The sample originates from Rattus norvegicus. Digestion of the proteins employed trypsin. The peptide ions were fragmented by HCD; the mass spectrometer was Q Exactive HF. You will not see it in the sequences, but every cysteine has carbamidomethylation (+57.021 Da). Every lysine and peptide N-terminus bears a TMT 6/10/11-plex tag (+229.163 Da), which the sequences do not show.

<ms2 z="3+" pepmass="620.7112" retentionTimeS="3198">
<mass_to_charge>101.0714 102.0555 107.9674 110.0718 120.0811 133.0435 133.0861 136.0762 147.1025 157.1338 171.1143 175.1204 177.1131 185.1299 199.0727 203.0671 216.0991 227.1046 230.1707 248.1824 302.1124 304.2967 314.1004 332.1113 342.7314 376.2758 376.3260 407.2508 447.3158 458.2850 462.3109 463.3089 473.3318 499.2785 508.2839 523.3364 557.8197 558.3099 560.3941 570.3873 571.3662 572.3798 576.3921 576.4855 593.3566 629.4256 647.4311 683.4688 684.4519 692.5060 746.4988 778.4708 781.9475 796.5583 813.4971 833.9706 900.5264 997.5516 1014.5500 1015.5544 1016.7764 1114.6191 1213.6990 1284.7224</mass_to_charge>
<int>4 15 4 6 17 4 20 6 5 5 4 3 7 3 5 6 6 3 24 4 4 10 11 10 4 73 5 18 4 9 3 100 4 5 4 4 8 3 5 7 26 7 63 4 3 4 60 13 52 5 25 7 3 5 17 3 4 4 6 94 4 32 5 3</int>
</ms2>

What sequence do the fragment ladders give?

The 3+ precursor ion, m/z 620.7112, has neutral mass 1859.112 Da.

y ions, from the C-terminus, starting at water plus a proton (19.018):
y1 376.2758: +357.2580 = K(+229.16)
y2 463.3089: +87.0331 = S
y3 576.3921: +113.0832 = L/I
y4 647.4311: +71.0390 = A
y5 746.4988: +99.0677 = V
Last y ion to MH+: 1113.62 = an unresolved gap

b ions, from the N-terminus, starting at a proton (1.007):
b2 458.2850: +457.2777 = maybe D + L/I, or E + V, after taking off the terminal +229.16; order not shown
b3 571.3662: +113.0812 = L/I
b4 684.4519: +113.0857 = L/I
b5 813.4971: +129.0452 = E
b6 900.5264: +87.0293 = S
b7 1015.5544: +115.0280 = D
b8 1114.6191: +99.0647 = V
b9 1213.6990: +99.0799 = V
b10 1284.7224: +71.0234 = A
Gap from the last b ion to MH+ - H2O: 557.39 = an unresolved gap

These singly charged ions give only part of the sequence: [gap 457.2777]LLESDVVALSK. L is written for L/I.

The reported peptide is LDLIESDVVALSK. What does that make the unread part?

(+229.16)-LD weighs 457.274, for the gap of 457.2777.
The whole peptide comes to 1859.102 Da, against 1859.112 measured.

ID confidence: 99%
Annotation:
102.0555	imm(E)
157.1338	internal-AL-CO
171.1143	internal-VA
185.1299	internal-AL
203.0671	internal-SD
230.1707	intact tag
314.1004	internal-ESD-H2O
332.1113	internal-ESD
376.2758	y1
458.2850	b2
463.3089	y2
571.3662	b3
576.3921	y3
629.4256	y4-H2O
647.4311	y4
684.4519	b4
746.4988	y5
813.4971	b5
900.5264	b6
997.5516	b7-H2O
1015.5544	b7
1114.6191	b8
1213.6990	b9
1284.7224	b10